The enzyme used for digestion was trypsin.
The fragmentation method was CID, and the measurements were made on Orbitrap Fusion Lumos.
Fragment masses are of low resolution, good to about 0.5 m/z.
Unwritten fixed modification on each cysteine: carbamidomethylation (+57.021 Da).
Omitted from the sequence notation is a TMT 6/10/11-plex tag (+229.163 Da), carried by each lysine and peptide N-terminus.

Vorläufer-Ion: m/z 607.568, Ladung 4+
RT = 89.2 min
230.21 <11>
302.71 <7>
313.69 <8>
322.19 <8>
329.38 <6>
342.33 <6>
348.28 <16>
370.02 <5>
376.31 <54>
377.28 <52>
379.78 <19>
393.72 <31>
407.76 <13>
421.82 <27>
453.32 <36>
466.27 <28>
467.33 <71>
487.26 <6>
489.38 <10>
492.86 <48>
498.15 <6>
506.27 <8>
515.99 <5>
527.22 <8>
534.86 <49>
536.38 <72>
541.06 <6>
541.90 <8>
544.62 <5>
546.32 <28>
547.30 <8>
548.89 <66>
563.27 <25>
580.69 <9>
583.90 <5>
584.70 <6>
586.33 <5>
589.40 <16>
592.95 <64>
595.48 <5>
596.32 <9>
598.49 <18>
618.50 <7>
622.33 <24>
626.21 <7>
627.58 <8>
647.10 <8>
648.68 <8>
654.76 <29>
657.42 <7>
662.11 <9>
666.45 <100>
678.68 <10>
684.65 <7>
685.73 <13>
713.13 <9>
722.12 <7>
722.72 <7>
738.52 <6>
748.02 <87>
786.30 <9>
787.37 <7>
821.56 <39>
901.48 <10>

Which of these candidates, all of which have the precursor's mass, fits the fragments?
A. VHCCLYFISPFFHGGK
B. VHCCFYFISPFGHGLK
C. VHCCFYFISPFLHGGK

B

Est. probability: 99%
Peak assignments:
376.31 y1+
489.38 y2+
546.32 y3+
342.33 y4++
492.86 y7++
536.38 y8++
592.95 y9++
666.45 y10++
748.02 y11++
821.56 y12++
901.48 y13++
654.76 y14+++
329.38 b1+
466.27 b2+
626.21 b3+
313.69 b3++
786.30 b4+
393.72 b4++
467.33 b5++
548.89 b6++
622.33 b7++
647.10 b14+++
547.30 y3+ iso1